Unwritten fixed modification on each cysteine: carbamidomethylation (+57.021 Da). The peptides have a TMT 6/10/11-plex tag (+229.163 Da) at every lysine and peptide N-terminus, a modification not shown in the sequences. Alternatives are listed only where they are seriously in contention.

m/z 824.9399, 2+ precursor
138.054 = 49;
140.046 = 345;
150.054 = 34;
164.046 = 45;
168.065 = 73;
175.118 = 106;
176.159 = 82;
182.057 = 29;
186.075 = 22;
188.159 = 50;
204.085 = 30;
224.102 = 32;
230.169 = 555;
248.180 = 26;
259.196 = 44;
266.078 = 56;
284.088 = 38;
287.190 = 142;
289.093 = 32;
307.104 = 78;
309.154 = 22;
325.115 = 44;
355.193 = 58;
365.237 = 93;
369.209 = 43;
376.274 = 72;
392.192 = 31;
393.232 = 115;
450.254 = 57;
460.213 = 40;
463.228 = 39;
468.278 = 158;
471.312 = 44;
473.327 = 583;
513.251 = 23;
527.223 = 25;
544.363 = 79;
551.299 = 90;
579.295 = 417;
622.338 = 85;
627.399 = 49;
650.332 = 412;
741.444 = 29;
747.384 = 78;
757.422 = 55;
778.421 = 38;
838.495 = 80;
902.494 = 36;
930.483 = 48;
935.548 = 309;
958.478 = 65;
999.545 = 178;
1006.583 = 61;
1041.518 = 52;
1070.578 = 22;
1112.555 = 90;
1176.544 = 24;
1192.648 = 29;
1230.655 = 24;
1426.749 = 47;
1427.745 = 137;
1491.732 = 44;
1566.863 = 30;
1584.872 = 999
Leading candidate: YGEAPPNM[+15.9949]APK (prob. 99%)
Elemental formula: C68[13C]8H119N15[15N]2O21S
Monoisotopic mass: 1647.8696 Da
Error: -2.7 ppm
Intensity explained: 54%
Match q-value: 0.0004
From protein: Cysteine and glycine-rich protein (muscle Lim 1.2, I2G9D7)
Protein's organism: Nematostella vectensis
Assignments: intact tag at 230.169, PPN internal at 309.154, a1 at 365.237, y1 at 376.274, b1 at 393.232, b2 at 450.254, y2 at 473.327, PPNM[+15.9949]A internal at 527.223, y3 at 544.363, a3 at 551.299, b3 at 579.295, a4 at 622.338, y4-CH4SO at 627.399, b4 at 650.332, y5-CH4SO at 741.444, b5 at 747.384, y6-CH4SO at 838.495, y6 at 902.494, a7 at 930.483, y7-CH4SO at 935.548, b7 at 958.478, y7 at 999.545, y8-CH4SO at 1006.583, b8-CH4SO at 1041.518, y8 at 1070.578, b9-CH4SO at 1112.555, b9 at 1176.544, y10-CH4SO at 1192.648

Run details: The origin of the sample is Nematostella vectensis. Sample conditions: material: decellularized mesoglea (extracellular matrix). Protein digestion was performed with trypsin. Which instrument? Q Exactive.